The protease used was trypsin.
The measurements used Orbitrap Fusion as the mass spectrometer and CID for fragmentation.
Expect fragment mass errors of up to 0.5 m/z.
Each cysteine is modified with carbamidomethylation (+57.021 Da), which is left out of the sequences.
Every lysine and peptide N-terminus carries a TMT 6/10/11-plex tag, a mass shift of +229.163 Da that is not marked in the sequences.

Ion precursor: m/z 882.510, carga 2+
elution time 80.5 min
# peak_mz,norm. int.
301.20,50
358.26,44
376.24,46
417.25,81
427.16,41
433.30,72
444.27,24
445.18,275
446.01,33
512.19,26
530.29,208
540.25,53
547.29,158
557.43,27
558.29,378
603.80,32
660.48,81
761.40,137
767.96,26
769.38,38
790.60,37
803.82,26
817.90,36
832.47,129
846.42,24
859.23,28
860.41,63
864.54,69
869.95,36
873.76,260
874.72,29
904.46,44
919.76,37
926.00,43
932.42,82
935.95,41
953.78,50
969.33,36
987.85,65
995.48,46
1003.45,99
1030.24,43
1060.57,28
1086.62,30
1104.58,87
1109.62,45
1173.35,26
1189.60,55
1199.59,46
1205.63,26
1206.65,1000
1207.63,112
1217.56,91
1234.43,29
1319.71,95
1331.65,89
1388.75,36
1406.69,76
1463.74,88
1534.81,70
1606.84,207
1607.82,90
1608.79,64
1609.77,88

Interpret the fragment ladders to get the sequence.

Precursor record: m/z 882.510 | charge 2+ | neutral mass 1763.005 Da.

With water plus a proton (19.018) as the starting point, the y ladder from the C-terminus reads:
y1 376.24: +357.22 = K(+229.16)
y2 433.30: +57.06 = G
y3 547.29: +113.99 = N
y5 761.40: +214.11 = a gap (could be D + V, or L/I + T, in either order)
y6 832.47: +71.07 = A
y7 995.48: +163.01 = Y
y8 1109.62: +114.14 = N
y9 1206.65: +97.03 = P
y10 1319.71: +113.06 = L/I
y11 1406.69: +86.98 = S
y12 1463.74: +57.05 = G
Subtract the last y ion from the whole peptide (MH+): 300.27 = A with the terminal +229.16

b ladder, read from the N-terminal end, beginning with a proton (1.007):
b1 301.20: +300.19 = A with the terminal +229.16
b3 445.18: +143.98 = a gap (could be G + S, in either order)
b4 558.29: +113.11 = L/I
b6 769.38: +211.09 = a gap (could be N + P, in either order)
b7 932.42: +163.04 = Y
b8 1003.45: +71.03 = A
b9 1104.58: +101.13 = T
b10 1217.56: +112.98 = L/I
b11 1331.65: +114.09 = N
Beyond the last b ion, up to the whole peptide (MH+, less water): 414.35 = a gap (could be G + K(+229.16), in either order)

Answer: the peptide is AGSLPNYATINGK, with calculated mass 1762.998 Da. Caveat: nothing in these steps tells L from I.

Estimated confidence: 0.99
Peak assignments: y1+ (376.24) | y2+ (433.30) | y3+ (547.29) | y5+ (761.40) | y6+ (832.47) | y7+ (995.48) | y8+ (1109.62) | y9+ (1206.65) | y9++ (603.80) | y10+ (1319.71) | y11+ (1406.69) | y12+ (1463.74) | b1+ (301.20) | b3+ (445.18) | b4+ (558.29) | b6+ (769.38) | b7+ (932.42) | b8+ (1003.45) | b9+ (1104.58) | b10+ (1217.56) | b11+ (1331.65) | b3-H2O+ (427.16) | b4-H2O+ (540.25) | b9-H2O+ (1086.62) | b10-H2O+ (1199.59) | a3+ (417.25) | a7+ (904.46) | a4+ or y3-NH3+ (530.29) | y4+ or y10++ (660.48) | precursor-H2O++ (873.76) | b3+ isotope (446.01) | y9+ isotope (1207.63)